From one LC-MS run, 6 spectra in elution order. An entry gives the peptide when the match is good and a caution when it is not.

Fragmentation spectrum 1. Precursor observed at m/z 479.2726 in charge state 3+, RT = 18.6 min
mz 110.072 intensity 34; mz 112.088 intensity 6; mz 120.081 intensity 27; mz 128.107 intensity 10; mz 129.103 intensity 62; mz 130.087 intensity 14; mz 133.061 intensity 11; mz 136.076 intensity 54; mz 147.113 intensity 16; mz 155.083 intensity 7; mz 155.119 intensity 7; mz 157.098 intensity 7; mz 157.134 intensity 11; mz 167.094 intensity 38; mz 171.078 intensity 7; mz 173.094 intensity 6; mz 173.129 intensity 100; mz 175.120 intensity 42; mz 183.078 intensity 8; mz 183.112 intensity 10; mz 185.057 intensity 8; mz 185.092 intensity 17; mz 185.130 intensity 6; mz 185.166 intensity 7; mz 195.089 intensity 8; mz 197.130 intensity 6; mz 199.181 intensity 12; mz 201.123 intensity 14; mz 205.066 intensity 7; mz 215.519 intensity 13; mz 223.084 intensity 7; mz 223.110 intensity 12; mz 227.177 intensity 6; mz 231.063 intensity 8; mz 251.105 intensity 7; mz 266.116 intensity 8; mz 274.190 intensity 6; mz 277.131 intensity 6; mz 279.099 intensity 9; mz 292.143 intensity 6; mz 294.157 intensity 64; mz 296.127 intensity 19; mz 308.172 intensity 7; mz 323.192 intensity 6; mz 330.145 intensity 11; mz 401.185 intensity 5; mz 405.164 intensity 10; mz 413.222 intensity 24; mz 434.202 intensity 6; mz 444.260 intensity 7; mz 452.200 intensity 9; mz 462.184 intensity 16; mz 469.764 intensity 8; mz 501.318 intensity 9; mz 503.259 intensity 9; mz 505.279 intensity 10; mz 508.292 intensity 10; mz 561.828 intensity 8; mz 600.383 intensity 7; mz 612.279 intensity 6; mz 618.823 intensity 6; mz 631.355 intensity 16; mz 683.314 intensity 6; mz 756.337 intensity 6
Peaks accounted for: 110.072 = imm. H, 112.088 = imm. R-NH3, 173.094 = a2, 175.120 = y1, 183.078 = b2-H2O, 413.222 = y6++, 469.764 = y7++, 503.259 = y4, 505.279 = y8++, 561.828 = y9++, 631.355 = y5
Candidate sequences:
1. EAILAIH[Carbamidomethyl]KEAQR	leaning, 75%

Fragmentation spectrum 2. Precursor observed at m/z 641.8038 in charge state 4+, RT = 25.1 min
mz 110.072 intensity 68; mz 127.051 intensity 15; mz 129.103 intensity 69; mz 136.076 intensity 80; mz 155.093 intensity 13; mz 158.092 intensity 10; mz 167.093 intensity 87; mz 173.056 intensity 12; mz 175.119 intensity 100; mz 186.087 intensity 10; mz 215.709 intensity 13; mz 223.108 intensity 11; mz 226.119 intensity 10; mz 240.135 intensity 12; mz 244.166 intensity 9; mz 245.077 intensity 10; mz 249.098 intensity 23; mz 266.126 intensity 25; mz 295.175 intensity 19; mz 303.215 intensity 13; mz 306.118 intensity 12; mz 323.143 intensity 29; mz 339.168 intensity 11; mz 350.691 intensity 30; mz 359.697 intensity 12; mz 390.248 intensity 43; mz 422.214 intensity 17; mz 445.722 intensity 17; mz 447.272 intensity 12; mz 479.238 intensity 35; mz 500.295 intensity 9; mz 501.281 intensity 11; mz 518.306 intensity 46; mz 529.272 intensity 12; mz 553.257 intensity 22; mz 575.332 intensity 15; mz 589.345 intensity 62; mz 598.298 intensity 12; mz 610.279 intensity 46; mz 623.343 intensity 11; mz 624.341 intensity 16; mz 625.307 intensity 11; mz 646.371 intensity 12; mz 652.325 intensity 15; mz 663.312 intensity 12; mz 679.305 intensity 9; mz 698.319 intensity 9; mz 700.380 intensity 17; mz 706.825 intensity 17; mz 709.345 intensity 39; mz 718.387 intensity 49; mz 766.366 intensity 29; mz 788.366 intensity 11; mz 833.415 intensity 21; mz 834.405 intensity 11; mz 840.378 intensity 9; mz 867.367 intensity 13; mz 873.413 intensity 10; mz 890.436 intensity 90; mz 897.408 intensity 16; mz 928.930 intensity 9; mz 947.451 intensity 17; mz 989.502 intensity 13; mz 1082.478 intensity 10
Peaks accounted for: 110.072 = imm. H, 136.076 = imm. Y, 158.092 = y1-NH3, 173.056 = internal GD, 175.119 = y1, 186.087 = internal QG, 240.135 = y6+++, 245.077 = internal DE, 249.098 = b2-NH3, 266.126 = b2, 295.175 = y5++, 303.215 = y2, 306.118 = b3-NH3, 323.143 = b3, 350.691 = y6-H2O++, 359.697 = y6++, 390.248 = y3, 422.214 = b4, 445.722 = y8++, 500.295 = y4-H2O, 501.281 = y4-NH3, 518.306 = y4, 589.345 = y5, 610.279 = b5, 652.325 = y18+++, 663.312 = b12++, 698.319 = b13-NH3++, 700.380 = y6-H2O, 706.825 = b13++, 709.345 = b6, 718.387 = y6, 766.366 = b7, 788.366 = b14++, 833.415 = y7, 834.405 = y15++, 873.413 = y8-NH3, 890.436 = y8, 897.408 = b8, 989.502 = y9, 1082.478 = b10
Candidate sequences:
1. HQGVM[Carbamidomethyl]VGMGQKDSYVGDEAQSKR	doubtful, 20%
2. HQGVMVGM[Carbamidomethyl]GQKDSYVGDEAQSKR	doubtful, 20%
3. HQGVMVGMGQK[Carbamidomethyl]DSYVGDEAQSKR	doubtful, 15%
4. HQGVMVGMGQKD[Carbamidomethyl]SYVGDEAQSKR	doubtful, 10%

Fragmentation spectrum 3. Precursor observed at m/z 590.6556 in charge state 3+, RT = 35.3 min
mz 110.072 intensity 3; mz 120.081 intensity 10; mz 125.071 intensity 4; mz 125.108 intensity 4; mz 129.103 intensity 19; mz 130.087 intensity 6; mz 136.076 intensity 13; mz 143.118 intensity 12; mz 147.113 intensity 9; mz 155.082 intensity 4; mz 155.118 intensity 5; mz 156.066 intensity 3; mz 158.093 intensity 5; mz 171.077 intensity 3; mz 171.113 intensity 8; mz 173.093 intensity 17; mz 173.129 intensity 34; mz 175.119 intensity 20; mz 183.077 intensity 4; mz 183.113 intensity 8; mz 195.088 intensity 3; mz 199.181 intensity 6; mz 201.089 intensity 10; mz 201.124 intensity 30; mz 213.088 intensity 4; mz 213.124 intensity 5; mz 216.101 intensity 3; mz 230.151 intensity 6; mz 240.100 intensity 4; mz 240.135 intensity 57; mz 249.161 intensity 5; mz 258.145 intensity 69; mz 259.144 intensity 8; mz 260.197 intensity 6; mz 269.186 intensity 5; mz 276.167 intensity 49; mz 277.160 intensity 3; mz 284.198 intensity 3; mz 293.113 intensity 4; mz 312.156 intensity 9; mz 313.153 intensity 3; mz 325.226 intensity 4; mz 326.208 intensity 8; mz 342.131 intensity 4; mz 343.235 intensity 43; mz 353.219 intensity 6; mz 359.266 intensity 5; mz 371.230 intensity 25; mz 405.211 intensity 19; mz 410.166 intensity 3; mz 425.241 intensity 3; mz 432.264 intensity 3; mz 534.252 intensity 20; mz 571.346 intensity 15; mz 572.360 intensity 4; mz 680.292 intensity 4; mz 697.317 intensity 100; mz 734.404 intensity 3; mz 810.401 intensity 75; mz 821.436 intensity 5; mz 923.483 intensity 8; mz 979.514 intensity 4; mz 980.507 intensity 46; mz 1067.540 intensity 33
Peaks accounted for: none
Candidate sequences: no reliable match

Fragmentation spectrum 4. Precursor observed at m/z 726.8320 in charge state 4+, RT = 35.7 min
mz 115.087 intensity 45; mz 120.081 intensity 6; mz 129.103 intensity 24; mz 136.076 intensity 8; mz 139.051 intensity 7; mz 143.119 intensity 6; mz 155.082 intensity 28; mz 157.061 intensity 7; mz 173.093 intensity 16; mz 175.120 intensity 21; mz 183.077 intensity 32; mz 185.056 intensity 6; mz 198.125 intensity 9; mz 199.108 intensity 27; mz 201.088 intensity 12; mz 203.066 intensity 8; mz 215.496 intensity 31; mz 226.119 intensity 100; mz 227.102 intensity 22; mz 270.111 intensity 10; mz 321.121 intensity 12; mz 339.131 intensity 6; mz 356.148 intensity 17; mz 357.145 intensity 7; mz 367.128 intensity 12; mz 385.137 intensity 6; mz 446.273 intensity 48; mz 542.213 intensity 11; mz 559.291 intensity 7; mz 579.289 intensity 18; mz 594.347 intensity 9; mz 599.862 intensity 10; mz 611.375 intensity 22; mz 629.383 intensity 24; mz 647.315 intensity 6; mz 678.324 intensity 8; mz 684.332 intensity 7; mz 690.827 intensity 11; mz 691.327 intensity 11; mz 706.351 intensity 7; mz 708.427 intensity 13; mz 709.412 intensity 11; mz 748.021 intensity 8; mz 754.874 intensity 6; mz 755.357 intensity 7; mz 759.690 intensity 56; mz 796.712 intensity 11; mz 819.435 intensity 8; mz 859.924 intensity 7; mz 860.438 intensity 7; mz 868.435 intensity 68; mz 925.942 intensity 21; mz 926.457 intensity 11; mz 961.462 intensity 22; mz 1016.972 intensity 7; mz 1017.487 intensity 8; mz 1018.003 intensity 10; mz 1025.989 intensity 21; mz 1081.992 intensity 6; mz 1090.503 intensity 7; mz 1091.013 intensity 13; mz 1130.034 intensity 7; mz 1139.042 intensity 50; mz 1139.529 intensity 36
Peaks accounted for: none
Candidate sequences: unknown

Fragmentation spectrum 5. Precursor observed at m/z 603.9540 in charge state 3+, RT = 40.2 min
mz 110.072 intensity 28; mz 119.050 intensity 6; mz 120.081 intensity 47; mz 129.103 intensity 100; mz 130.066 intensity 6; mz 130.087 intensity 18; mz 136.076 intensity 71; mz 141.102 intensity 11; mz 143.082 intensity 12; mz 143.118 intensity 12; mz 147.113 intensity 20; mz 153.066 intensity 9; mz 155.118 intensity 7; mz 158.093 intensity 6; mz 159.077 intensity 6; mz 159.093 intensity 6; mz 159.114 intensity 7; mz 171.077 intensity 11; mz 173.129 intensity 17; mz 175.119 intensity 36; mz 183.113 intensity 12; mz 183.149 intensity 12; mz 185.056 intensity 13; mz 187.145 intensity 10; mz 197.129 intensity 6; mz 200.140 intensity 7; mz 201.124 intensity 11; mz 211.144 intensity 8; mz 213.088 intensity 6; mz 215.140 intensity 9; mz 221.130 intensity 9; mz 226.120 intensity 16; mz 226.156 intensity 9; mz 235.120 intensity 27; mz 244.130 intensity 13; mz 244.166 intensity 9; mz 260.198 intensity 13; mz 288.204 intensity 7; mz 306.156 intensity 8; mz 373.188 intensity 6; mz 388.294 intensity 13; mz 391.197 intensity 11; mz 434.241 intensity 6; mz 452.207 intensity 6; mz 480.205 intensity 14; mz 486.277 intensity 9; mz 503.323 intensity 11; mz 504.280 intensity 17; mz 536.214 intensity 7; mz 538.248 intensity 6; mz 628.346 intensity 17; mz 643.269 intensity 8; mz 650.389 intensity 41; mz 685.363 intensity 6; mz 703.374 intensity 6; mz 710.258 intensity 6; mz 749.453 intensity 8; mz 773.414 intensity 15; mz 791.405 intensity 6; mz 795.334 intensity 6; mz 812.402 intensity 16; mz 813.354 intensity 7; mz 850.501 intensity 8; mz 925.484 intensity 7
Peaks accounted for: none
Candidate sequences: no confident match

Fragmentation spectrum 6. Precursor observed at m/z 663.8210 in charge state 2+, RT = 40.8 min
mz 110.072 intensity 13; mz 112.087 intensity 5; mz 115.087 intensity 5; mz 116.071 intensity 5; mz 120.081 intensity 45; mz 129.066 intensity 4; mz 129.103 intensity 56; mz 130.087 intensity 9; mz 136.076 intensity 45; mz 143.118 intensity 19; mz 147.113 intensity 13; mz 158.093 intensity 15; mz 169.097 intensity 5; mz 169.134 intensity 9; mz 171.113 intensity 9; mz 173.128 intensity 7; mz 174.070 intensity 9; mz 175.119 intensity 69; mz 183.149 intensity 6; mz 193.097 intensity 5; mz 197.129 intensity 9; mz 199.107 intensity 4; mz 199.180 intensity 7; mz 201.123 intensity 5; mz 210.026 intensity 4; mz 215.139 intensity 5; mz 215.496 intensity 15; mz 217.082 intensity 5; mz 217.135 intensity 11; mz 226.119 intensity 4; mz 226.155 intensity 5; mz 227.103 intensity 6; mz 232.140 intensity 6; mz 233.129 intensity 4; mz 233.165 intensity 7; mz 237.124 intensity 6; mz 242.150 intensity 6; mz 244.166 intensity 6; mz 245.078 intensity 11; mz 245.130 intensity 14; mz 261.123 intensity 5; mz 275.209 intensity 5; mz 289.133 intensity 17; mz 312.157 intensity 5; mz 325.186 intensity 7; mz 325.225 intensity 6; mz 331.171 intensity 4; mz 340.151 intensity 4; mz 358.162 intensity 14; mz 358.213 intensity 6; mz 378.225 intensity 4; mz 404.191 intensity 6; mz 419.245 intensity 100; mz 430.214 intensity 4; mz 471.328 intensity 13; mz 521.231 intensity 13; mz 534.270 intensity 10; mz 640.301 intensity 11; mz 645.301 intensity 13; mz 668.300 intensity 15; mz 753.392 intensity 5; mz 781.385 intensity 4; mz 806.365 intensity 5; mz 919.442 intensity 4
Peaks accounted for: 112.087 = imm. R-NH3, 120.081 = imm. F, 136.076 = imm. Y, 158.093 = y1-NH3, 175.119 = y1, 232.140 = y2, 233.129 = a2, 261.123 = b2, 358.213 = internal PFI, 404.191 = y3, 806.365 = y7, 919.442 = y8
Candidate sequences:
1. YPFIVTSDD[Carbamidomethyl]GR	tentative, 55%

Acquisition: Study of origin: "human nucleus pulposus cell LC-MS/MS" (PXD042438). Species sampled: Homo sapiens. Human nucleus pulposus cells were used to immunoprecipitate endogenous TFEB in order to identify TFEB-binding proteins and check TFEB lysine methylation status in the context of intervertebral disc degeneration. The single deposited run is a processed search result of the TFEB co-immunoprecipitate. Experimental condition: material: nucleus pulposus cells; extract: co-immunoprecipitate, SDS-PAGE in-gel digest. Proteins were digested with trypsin. Fragmentation: HCD; instrument: Q Exactive.